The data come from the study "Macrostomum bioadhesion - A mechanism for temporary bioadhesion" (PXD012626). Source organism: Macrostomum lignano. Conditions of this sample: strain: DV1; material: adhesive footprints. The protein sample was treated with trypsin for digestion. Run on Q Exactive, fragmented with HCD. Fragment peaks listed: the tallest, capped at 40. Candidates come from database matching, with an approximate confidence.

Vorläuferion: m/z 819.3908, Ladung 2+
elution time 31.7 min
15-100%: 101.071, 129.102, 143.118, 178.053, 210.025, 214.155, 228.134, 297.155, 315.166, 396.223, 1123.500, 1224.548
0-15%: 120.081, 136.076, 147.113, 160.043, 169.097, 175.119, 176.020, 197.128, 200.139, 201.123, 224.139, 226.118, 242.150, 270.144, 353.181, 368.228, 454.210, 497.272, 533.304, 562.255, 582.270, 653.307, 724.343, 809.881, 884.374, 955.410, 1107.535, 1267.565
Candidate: [+57.0215]-LGSVTPAAC[+57.0215]AAQC[+57.0215]FK, probability 70% / something else, probability 30%
Fragment annotation: y1 at 147.113 | y3 at 454.210 | y4 at 582.270 | y5 at 653.307 | y6 at 724.343 | y7 at 884.374 | y8 at 955.410 | y10 at 1123.500 | y10++ at 562.255 | y11 at 1224.548 | b2 at 228.134 | b3 at 315.166 | y1-H2O at 129.102 | b3-H2O at 297.155 | b4-H2O at 396.223 | b5-H2O at 497.272 | a1 at 143.118 | a2 at 200.139 | PA internal at 169.097 | VT internal at 201.123 | TPA internal at 270.144 | immonium Q at 101.071 | immonium F at 120.081